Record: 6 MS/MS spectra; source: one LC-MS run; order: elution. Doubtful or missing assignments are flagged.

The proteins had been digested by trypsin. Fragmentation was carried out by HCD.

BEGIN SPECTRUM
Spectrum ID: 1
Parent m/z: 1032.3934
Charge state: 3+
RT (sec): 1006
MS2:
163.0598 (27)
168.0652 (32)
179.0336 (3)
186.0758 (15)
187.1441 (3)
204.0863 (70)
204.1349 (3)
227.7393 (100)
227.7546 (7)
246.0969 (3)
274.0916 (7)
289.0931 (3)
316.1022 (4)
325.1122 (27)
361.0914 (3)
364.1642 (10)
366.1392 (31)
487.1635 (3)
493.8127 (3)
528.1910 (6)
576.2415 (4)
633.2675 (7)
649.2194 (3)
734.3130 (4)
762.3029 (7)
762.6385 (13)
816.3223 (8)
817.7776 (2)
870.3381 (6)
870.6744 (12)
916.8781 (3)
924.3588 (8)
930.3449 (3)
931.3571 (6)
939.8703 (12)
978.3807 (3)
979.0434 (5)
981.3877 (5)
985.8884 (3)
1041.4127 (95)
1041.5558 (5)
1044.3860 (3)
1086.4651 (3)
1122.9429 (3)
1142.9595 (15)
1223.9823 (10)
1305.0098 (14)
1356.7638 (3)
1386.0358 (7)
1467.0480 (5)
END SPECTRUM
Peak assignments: 168.0652 (oxonium HexNAc-2H2O); 186.0758 (oxonium HexNAc-H2O); 187.1441 (a2); 204.0863 (oxonium HexNAc); 204.1349 (y2); 364.1642 (y3); 366.1392 (oxonium HexHexNAc); 528.1910 (oxonium Hex2HexNAc); 576.2415 (y5); 633.2675 (y6); 734.3130 (y7); 762.3029 (Y2(3+)); 762.6385 (Y2(3+) M+1); 816.3223 (Y3(3+)); 870.3381 (Y4(3+)); 870.6744 (Y4(3+) M+1); 924.3588 (Y5(3+)); 930.3449 (b7); 939.8703 (Y0(2+)); 1041.4127 (Y1(2+)); 1044.3860 (b8); 1086.4651 (y10); 1142.9595 (Y2(2+)); 1223.9823 (Y3(2+)); 1305.0098 (Y4(2+)); 1386.0358 (Y5(2+))
Call: LTC[Carbamidomethyl]EC[Carbamidomethyl]EHN[Glycan:HexNAc2Hex5]TTGPDC[Carbamidomethyl]GK - 90%
Intensity explained: 63%
Bond coverage: 8 of 15
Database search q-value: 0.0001
Measured neutral mass: 3094.158 Da
Stretches of unproven order: L1-E6, P12-D13, G15-K16

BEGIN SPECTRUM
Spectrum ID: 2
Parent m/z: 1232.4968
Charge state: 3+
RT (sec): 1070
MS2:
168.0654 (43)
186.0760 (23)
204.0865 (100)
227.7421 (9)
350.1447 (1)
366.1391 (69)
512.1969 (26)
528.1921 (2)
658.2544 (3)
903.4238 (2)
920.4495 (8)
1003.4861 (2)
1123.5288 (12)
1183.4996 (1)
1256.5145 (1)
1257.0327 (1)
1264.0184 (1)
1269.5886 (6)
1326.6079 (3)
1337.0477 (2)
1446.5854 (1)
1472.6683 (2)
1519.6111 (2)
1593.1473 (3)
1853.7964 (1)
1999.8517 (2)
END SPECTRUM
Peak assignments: -
Call: unidentified
Measured neutral mass: 3694.469 Da

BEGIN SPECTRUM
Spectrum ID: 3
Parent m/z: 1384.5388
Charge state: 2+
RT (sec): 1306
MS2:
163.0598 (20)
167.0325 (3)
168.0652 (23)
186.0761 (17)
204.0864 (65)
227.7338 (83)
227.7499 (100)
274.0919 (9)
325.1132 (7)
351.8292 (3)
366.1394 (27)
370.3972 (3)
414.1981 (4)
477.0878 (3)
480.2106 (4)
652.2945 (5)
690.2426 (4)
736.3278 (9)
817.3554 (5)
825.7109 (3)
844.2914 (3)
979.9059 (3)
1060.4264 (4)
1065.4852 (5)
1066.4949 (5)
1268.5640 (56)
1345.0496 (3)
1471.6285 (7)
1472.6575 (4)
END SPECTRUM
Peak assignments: 168.0652 (oxonium HexNAc-2H2O); 186.0761 (oxonium HexNAc-H2O); 204.0864 (oxonium HexNAc); 366.1394 (oxonium HexHexNAc); 414.1981 (b4); 480.2106 (y4); 652.2945 (y6); 736.3278 (Y2(2+)); 817.3554 (Y3(2+)); 1065.4852 (Y0); 1066.4949 (Y0 M+1); 1268.5640 (Y1); 1471.6285 (Y2)
Call: DAN[Glycan:HexNAc2Hex8]LTAMSDK - 90%
Intensity explained: 48%
Bond coverage: 2 of 9
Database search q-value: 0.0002
Measured neutral mass: 2767.063 Da
Stretches of unproven order: D1-L4, T5-A6, M7-K10

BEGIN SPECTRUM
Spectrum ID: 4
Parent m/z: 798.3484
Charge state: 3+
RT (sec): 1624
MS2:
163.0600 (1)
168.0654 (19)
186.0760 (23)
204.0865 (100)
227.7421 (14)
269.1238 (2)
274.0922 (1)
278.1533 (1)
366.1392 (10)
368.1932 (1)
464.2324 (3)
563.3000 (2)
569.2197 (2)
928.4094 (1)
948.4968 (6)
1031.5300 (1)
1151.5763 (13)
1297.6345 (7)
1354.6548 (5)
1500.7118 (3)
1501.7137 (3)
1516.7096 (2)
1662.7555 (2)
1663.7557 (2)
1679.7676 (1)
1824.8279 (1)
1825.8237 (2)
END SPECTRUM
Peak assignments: 168.0654 (oxonium HexNAc-2H2O); 186.0760 (oxonium HexNAc-H2O); 204.0865 (oxonium HexNAc); 269.1238 (b3-18); 278.1533 (y2); 366.1392 (oxonium HexHexNAc); 368.1932 (b4-18); 464.2324 (y3); 563.3000 (y4); 948.4968 (Y0); 1151.5763 (Y1); 1297.6345 (Y1+Fuc); 1354.6548 (Y2); 1500.7118 (Y2+Fuc); 1501.7137 (Y2+Fuc M+1); 1516.7096 (Y3)
Call: N[Glycan:HexNAc4Hex3Fuc1]ATVVWMK - 90%
Intensity explained: 87%
Bond coverage: 3 of 7
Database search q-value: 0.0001
Measured neutral mass: 2392.023 Da
Stretches of unproven order: N1-V4, M7-K8

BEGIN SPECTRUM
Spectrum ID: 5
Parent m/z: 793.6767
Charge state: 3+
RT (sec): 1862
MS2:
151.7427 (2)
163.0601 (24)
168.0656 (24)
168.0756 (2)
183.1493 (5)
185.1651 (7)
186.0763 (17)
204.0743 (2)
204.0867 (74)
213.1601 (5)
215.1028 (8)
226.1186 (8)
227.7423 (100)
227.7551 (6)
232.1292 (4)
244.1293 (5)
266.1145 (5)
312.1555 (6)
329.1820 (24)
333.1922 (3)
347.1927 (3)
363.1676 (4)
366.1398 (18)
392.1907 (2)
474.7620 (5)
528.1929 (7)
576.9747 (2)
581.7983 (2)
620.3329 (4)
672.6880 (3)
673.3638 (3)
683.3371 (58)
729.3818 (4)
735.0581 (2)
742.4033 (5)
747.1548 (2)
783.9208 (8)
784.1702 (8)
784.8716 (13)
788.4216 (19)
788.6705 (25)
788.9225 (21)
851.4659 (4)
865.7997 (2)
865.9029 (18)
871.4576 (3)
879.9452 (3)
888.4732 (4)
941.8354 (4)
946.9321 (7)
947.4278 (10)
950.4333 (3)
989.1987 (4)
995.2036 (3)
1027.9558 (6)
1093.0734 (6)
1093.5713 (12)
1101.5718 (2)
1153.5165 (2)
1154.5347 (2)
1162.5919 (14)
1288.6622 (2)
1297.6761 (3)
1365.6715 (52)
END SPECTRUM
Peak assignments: 168.0656 (oxonium HexNAc-2H2O); 185.1651 (a2); 186.0763 (oxonium HexNAc-H2O); 204.0867 (oxonium HexNAc); 213.1601 (b2); 333.1922 (y2); 366.1398 (oxonium HexHexNAc); 528.1929 (oxonium Hex2HexNAc); 581.7983 (Y0(2+)); 683.3371 (Y1(2+)); 784.8716 (Y2(2+)); 865.9029 (Y3(2+)); 946.9321 (Y4(2+)); 947.4278 (Y4(2+) M+1); 950.4333 (y7); 1027.9558 (Y5(2+)); 1162.5919 (Y0); 1365.6715 (Y1)
Call: VIN[Glycan:HexNAc2Hex5]DTWTWK - 90%
Intensity explained: 47%
Bond coverage: 2 of 8
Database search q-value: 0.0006
Measured neutral mass: 2378.008 Da
Stretches of unproven order: V1-I2, N3-T7, W8-K9

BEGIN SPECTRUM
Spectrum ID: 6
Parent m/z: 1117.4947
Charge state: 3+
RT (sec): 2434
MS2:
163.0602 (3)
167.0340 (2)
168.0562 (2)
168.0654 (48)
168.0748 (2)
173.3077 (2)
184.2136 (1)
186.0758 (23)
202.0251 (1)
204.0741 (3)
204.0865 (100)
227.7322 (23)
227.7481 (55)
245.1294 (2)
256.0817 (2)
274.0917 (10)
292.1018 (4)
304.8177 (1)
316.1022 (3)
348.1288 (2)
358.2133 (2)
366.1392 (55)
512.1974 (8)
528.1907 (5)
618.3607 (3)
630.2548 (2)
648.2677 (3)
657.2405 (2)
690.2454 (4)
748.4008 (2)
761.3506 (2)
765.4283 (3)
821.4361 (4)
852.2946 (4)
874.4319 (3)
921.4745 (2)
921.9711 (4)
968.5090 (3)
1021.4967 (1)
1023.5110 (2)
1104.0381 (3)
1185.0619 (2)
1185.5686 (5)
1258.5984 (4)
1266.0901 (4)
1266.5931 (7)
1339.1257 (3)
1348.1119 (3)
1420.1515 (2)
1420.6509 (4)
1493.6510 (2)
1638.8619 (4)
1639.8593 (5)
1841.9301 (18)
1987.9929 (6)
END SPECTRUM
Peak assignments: 168.0654 (oxonium HexNAc-2H2O); 186.0758 (oxonium HexNAc-H2O); 204.0865 (oxonium HexNAc); 245.1294 (FP internal); 358.2133 (IFP internal); 366.1392 (oxonium HexHexNAc); 512.1974 (oxonium HexHexNAcFuc); 528.1907 (oxonium Hex2HexNAc); 618.3607 (y5); 630.2548 (b6-18); 648.2677 (b6); 748.4008 (y6-17); 761.3506 (b7); 765.4283 (y6); 874.4319 (b8); 921.4745 (Y1(2+)); 921.9711 (Y1(2+) M+1); 1021.4967 (b9); 1104.0381 (Y3(2+)); 1185.0619 (Y4(2+)); 1185.5686 (Y4(2+) M+1); 1266.0901 (Y5(2+)); 1266.5931 (Y5(2+) M+1); 1638.8619 (Y0); 1639.8593 (Y0 M+1); 1841.9301 (Y1); 1987.9929 (Y1+Fuc)
Call: MTQESALIFPFLNK plus an N-glycan near 1712 Da; its composition is open - 90%
Measured neutral mass: 3349.462 Da